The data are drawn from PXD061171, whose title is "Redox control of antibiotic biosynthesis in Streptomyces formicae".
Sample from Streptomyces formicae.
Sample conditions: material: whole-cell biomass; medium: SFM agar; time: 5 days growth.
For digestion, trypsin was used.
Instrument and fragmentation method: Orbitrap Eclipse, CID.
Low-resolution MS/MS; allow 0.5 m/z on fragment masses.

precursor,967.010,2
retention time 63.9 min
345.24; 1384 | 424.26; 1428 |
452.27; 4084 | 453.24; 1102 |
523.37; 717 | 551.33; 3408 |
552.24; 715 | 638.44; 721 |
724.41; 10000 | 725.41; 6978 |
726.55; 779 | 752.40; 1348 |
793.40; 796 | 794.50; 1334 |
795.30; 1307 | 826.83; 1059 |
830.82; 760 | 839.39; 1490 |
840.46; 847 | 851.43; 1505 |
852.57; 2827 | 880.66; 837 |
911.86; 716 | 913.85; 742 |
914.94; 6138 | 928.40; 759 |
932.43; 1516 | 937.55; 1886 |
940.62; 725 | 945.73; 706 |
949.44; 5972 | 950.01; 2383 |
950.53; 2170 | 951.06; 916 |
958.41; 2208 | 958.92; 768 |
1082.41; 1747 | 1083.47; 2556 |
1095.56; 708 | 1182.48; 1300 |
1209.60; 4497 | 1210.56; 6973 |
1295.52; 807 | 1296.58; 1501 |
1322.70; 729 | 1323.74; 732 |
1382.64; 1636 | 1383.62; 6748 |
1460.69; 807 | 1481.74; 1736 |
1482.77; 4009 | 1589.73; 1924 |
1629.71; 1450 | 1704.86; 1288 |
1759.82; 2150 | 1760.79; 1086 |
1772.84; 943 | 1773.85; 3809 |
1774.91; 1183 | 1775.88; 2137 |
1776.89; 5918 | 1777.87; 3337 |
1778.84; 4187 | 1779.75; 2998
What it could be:
* [TMTpro]-FVSNVDGADLHEAVR - 99%
Matched intensity: 33% | Cleavages seen: 9 of 14 | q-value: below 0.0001 | Protein match: Glucose-6-phosphate isomerase (pgi, A0A291Q622) | Observed mass: 1932.005 Da | Residues whose order the peaks leave open: D6-A8, H11-E12, A13-R15
Labelled peaks: 724.41 y6+; 949.44 b6-NH3+; 1209.60 b9+; 452.27 b1+; 551.33 b2+; 1082.41 y10+; 1481.74 y14+; 1382.64 y13+; 851.43 b5+; 839.39 y7+; 424.26 a1+; 345.24 y3+; 752.40 b4+; 453.24 b1+ isotope; 840.46 y7+ isotope; 1295.52 y12+; 1323.74 b10+ isotope; 1322.70 b10+; 638.44 b3+; 523.37 a2+; 552.24 b2+ isotope